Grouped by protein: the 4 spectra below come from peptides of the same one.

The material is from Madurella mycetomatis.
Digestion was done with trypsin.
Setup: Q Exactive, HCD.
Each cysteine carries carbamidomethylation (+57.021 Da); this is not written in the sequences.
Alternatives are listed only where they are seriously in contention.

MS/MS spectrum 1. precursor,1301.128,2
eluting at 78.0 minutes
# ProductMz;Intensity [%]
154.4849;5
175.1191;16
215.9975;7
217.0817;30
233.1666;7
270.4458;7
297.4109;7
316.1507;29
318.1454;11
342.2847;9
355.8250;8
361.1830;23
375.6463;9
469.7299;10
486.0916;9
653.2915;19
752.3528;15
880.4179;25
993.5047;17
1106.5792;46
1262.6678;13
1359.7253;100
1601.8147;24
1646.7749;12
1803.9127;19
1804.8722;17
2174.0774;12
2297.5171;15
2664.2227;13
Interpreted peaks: {"175.1191": "y1", "361.1830": "y3", "653.2915": "y5", "752.3528": "y6", "880.4179": "y7", "993.5047": "y8", "1106.5792": "y9", "1262.6678": "y11", "1359.7253": "y12", "1601.8147": "y14", "1803.9127": "y16", "217.0817": "b2", "316.1507": "b3"}
Best match: SEVFSTFSDNQPGVLIQVYEGER - confident, 99%

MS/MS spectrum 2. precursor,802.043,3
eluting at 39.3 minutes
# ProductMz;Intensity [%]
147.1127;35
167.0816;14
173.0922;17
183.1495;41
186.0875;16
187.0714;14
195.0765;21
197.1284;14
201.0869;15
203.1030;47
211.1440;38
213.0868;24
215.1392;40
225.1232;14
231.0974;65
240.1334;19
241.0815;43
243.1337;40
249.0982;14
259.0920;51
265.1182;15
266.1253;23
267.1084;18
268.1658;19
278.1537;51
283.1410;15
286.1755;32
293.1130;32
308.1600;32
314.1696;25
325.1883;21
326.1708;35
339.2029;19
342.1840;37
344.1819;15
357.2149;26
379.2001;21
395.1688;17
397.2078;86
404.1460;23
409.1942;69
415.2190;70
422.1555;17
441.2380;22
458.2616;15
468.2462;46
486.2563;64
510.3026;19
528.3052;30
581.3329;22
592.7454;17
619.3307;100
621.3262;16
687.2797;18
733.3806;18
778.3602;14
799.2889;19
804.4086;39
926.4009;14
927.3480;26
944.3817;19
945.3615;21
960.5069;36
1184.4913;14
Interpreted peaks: {"147.1127": "y1", "278.1537": "y2", "409.1942": "y3", "619.3307": "y5", "733.3806": "y6", "804.4086": "y7", "960.5069": "y9", "259.0920": "b2", "422.1555": "b3", "945.3615": "b7", "241.0815": "b2-H2O", "404.1460": "b3-H2O", "799.2889": "b6-H2O", "927.3480": "b7-H2O", "1184.4913": "b9-H2O", "592.7454": "b9-H2O^2", "231.0974": "a2", "283.1410": "internal-ANP", "325.1883": "internal-NPI", "342.1840": "internal-PIM", "395.1688": "internal-EHQ"}
Best match: EEYEEHQKELEGVANPIMMK - confident, 99%

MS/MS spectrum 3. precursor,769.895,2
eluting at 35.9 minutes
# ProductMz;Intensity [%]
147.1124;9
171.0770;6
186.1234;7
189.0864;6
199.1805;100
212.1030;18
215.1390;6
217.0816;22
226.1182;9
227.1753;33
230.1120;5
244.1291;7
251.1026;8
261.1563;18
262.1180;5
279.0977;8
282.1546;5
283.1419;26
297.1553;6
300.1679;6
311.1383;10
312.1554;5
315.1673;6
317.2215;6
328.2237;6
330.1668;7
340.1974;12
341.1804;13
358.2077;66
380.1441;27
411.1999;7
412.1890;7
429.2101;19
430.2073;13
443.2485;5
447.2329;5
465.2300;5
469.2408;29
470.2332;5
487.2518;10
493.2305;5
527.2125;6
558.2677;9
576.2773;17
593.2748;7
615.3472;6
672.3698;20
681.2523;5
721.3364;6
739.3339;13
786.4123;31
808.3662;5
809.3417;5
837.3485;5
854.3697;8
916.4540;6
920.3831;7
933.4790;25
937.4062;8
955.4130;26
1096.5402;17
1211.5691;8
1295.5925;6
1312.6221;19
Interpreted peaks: {"147.1124": "y1", "261.1563": "y2", "358.2077": "y3", "487.2518": "y4", "615.3472": "y5", "672.3698": "y6", "786.4123": "y7", "933.4790": "y8", "1096.5402": "y9", "1211.5691": "y10", "1312.6221": "y11", "227.1753": "b2", "328.2237": "b3", "443.2485": "b4", "244.1291": "y2-NH3", "340.1974": "y3-H2O", "341.1804": "y3-NH3", "469.2408": "y4-H2O", "916.4540": "y8-NH3", "1295.5925": "y11-NH3", "199.1805": "a2", "186.1234": "internal-GK", "189.0864": "internal-TD-CO", "212.1030": "internal-PN", "215.1390": "internal-IT", "217.0816": "internal-TD", "251.1026": "internal-DY-CO", "262.1180": "internal-FN", "279.0977": "internal-DY", "283.1419": "internal-YF-CO", "297.1553": "internal-GKE-H2O", "300.1679": "internal-NGK", "311.1383": "internal-YF", "312.1554": "internal-ITD-H2O", "315.1673": "internal-GKE", "330.1668": "internal-ITD", "380.1441": "internal-TDY", "429.2101": "internal-NGKE", "447.2329": "internal-FNGK", "493.2305": "internal-ITDY", "527.2125": "internal-TDYF"}
Best match: LITDYFNGKEPNK - confident, 99%

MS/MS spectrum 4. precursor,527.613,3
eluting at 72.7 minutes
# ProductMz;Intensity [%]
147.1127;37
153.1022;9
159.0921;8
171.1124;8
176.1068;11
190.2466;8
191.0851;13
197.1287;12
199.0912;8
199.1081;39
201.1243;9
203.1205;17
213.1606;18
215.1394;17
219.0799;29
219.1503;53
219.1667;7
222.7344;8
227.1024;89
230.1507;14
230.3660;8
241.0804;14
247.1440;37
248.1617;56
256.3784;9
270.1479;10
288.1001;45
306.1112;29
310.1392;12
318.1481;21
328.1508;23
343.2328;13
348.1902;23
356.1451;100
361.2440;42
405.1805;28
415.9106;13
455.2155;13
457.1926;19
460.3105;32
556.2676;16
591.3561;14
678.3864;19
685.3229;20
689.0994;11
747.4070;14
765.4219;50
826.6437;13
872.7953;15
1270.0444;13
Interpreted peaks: {"147.1127": "y1", "248.1617": "y2", "361.2440": "y3", "460.3105": "y4", "591.3561": "y5", "678.3864": "y6", "765.4219": "y7", "247.1440": "b2", "348.1902": "b3", "230.1507": "y2-H2O", "343.2328": "y3-H2O", "747.4070": "y7-H2O", "556.2676": "b5-H2O", "685.3229": "b6-H2O", "219.1503": "a2", "288.1001": "internal-SSM-H2O", "306.1112": "internal-SSM", "310.1392": "internal-TPE-H2O", "318.1481": "internal-SMV", "328.1508": "internal-TPE", "356.1451": "internal-PEE", "405.1805": "internal-SSMV", "457.1926": "internal-TPEE"}
Best match: VFTPEEISSMVLTK - confident, 99%

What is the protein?
Heat shock 70 kDa protein (MMYC01_202034, A0A175WDC7).

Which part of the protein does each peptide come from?
VFTPEEISSMVLTK (111-124), LITDYFNGKEPNK (337-349), SEVFSTFSDNQPGVLIQVYEGER (414-436), EEYEEHQKELEGVANPIMMK (579-598).

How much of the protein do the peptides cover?
They cover 70 of 639 residues (11%).